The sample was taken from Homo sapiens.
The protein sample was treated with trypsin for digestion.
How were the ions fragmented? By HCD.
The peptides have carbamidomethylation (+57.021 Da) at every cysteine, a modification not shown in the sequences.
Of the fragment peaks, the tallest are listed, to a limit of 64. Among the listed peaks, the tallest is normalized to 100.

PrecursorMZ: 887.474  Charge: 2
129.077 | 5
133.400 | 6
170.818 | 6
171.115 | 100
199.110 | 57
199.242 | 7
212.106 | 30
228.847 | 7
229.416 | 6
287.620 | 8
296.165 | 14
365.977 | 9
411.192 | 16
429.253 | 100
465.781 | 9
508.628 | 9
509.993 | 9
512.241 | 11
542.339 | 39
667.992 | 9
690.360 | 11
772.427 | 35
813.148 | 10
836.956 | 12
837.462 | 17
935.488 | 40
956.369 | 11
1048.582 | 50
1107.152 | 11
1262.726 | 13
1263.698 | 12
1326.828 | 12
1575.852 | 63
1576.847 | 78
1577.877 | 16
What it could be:
1. TPPTDTILYTELPNAK, firm, 99%
Modifications: none
Explained intensity: 80%
Bond coverage: 9 of 15
Source protein: Killer cell immunoglobulin-like receptor 3DL1 (KIR3DL1, P43629)
Organism: Homo sapiens
Measured neutral mass: 1772.933 Da
Residues the ladder does not order: T4-D5, T6-I7, T10-E11, P13-K16
What each peak is:
129.077 | 5 [n/a]
133.400 | 6 [n/a]
170.818 | 6 [n/a]
171.115 | 100 [a2]
199.110 | 57 [b2]
199.242 | 7 [n/a]
212.106 | 30 [PN internal]
228.847 | 7 [n/a]
229.416 | 6 [n/a]
287.620 | 8 [n/a]
296.165 | 14 [b3]
365.977 | 9 [n/a]
411.192 | 16 [PPTD internal]
429.253 | 100 [y4]
465.781 | 9 [n/a]
508.628 | 9 [n/a]
509.993 | 9 [n/a]
512.241 | 11 [b5]
542.339 | 39 [y5]
667.992 | 9 [n/a]
690.360 | 11 [n/a]
772.427 | 35 [y7]
813.148 | 10 [n/a]
836.956 | 12 [y15²⁺]
837.462 | 17 [y15²⁺+i]
935.488 | 40 [y8]
956.369 | 11 [n/a]
1048.582 | 50 [y9]
1107.152 | 11 [n/a]
1262.726 | 13 [y11]
1263.698 | 12 [n/a]
1326.828 | 12 [n/a]
1575.852 | 63 [y14]
1576.847 | 78 [y14+i]
1577.877 | 16 [n/a]